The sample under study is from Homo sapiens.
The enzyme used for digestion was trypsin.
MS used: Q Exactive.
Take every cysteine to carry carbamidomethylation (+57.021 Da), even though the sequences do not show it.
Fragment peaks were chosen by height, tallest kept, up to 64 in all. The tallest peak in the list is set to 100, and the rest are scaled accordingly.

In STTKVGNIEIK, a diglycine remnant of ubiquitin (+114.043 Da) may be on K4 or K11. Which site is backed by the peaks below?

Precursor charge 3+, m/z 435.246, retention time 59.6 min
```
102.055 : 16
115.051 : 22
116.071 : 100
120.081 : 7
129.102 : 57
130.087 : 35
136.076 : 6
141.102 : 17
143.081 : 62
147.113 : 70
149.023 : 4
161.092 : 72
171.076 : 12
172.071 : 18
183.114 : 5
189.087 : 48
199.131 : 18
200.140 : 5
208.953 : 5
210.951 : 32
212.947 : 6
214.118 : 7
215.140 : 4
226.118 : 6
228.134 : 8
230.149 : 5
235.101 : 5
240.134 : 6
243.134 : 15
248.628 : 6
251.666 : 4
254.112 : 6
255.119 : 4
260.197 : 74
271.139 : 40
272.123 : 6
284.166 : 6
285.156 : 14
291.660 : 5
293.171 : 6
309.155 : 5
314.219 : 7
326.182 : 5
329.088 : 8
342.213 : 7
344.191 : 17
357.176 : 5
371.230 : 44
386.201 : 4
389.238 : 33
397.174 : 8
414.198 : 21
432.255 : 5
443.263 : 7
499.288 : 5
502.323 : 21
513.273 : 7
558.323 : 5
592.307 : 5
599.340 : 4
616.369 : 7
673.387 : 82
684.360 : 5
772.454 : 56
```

The site is K4: STTK(gg)VGNIEIK. When tested against y1+ at 147.113, y2+ at 260.197 and y6+ at 673.387, the placement at K4 holds and the placement at K11 does not.

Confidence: confident, 99%
Peak labels: 673.387 is y6+ | 260.197 is y2+ | 161.092 is a2+ | 147.113 is y1+ | 129.102 is y1-H2O+ | 772.454 is y7+ | 189.087 is b2+ | 371.230 is y3-H2O+ | 271.139 is int. VGN | 130.087 is y1-NH3+ | 389.238 is y3+ | 502.323 is y4+ | 414.198 is int. GNIE | 172.071 is int. GN | 344.191 is int. TK(gg) | 102.055 is immonium E | 243.134 is int. IE | 285.156 is int. GNI | 171.076 is b2-H2O+ | 228.134 is int. NI | 616.369 is y5+ | 314.219 is int. K(gg)V-CO | 342.213 is int. K(gg)V | 443.263 is int. TK(gg)V | 272.123 is b3-H2O+ | 200.140 is int. NI-CO | 558.323 is y9++ | 357.176 is int. NIE | 326.182 is int. TK(gg)-H2O | 499.288 is y8-NH3++ | 599.340 is y5-NH3+ | 215.140 is int. IE-CO | 251.666 is y4++